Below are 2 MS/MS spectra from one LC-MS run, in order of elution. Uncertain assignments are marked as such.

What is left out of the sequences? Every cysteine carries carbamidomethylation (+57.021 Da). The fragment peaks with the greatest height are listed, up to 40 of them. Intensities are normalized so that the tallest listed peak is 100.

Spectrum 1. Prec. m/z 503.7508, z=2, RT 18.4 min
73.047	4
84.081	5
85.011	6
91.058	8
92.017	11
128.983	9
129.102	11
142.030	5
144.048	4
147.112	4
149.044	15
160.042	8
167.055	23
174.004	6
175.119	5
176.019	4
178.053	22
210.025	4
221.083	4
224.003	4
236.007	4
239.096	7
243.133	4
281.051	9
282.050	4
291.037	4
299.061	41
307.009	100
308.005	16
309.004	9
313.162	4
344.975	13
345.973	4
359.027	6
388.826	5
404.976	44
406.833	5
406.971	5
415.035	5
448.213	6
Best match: no confident match

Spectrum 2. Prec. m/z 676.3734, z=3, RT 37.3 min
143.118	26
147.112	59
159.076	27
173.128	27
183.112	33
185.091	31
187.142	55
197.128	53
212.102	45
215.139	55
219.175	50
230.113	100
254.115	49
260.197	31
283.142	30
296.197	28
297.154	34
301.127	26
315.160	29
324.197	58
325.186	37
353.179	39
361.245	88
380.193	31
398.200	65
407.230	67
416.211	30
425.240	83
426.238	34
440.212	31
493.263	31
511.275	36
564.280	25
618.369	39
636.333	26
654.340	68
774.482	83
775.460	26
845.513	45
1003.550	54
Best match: no peptide assigned

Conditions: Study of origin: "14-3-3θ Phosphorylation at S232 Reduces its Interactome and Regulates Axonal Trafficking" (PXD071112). Sample from Mus musculus. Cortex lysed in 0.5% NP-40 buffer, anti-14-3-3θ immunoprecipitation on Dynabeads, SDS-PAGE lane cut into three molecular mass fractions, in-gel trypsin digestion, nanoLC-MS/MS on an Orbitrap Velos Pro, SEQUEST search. Sample conditions: material: cerebral cortex; genotype: 14-3-3θ S232A knock-in; sex: male; time: 3 months of age; extract: anti-14-3-3θ immunoprecipitation. The digestion used trypsin. MS instrument: LTQ Orbitrap Velos | fragmentation: HCD.